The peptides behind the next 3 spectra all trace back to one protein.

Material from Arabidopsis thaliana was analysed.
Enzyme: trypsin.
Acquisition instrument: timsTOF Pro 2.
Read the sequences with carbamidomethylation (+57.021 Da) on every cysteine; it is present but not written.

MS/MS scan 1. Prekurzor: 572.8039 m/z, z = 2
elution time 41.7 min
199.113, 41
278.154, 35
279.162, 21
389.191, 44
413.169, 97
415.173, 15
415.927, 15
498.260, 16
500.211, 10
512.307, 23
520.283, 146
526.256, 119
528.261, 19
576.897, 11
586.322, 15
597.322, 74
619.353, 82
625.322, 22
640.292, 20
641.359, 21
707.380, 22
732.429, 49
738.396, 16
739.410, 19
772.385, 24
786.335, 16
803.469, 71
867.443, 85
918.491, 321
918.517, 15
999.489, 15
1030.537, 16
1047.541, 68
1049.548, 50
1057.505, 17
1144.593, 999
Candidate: PEDAIVIEMK
Confidence: 99%
Matched peaks:
y2+ 278.154
y3-H2O+ 389.191
b4+ 413.169
a5+ 498.260
y4+ 520.283
b5+ 526.256
a6+ 597.322
y5+ 619.353
b6+ 625.322
y6+ 732.429
b7+ 738.396
y7+ 803.469
b8+ 867.443
y8+ 918.491
y9+ 1047.541
precursor+ 1144.593

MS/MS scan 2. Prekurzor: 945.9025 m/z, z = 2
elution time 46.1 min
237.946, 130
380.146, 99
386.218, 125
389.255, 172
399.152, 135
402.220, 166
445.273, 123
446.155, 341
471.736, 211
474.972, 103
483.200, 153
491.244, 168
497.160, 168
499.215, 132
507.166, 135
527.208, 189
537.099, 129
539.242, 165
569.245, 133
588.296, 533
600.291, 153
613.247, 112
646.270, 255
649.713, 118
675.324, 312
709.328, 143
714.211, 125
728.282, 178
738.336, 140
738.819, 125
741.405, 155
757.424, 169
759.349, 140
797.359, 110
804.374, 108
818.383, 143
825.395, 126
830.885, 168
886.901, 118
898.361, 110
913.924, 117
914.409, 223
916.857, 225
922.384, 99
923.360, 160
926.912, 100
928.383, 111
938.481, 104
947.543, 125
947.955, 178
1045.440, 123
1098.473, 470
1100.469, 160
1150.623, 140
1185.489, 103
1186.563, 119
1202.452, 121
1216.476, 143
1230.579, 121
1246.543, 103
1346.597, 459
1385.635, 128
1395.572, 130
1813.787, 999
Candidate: DGGDTVTFM[+15.9949]FESPTQDK
Confidence: 99%
Matched peaks:
b5+ 446.155
y4+ 491.244
b6-H2O+ 527.208
y5+ 588.296
b7+ 646.270
y6+ 675.324
y7+ 804.374
y9+ 1098.473
b11+ 1216.476
y11+ 1346.597

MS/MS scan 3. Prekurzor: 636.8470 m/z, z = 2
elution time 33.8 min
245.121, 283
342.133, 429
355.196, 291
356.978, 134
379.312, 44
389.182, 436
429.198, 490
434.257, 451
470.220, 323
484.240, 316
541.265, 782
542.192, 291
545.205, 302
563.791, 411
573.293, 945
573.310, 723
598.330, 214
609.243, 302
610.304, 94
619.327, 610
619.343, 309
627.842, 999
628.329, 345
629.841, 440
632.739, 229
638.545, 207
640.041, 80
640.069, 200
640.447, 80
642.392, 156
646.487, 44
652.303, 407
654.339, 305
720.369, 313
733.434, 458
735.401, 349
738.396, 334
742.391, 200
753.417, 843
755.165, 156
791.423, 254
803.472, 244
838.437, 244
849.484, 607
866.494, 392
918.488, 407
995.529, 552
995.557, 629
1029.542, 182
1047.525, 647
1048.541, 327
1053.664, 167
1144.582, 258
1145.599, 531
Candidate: KPEDAIVIEMK
Confidence: 99%
Matched peaks:
b3+ 355.196
y3-H2O+ 389.182
b4+ 470.220
b5+ 541.265
b10++ 563.791
y5+ 619.343
precursor-H2O++ 627.842
precursor-NH3++ 628.329
b6+ 654.339
b7-H2O+ 735.401
b7+ 753.417
y7+ 803.472
b8+ 866.494
y8+ 918.488
b9+ 995.529
y9+ 1047.525
y10+ 1144.582

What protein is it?
Proliferating cellular nuclear antigen 1 (PCNA, Q9M7Q7).

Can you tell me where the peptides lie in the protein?
DGGDTVTFMFESPTQDK (94-110), KPEDAIVIEMK (190-200), PEDAIVIEMK (191-200).

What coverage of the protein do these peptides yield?
In residues: 28 of 263, or 11%.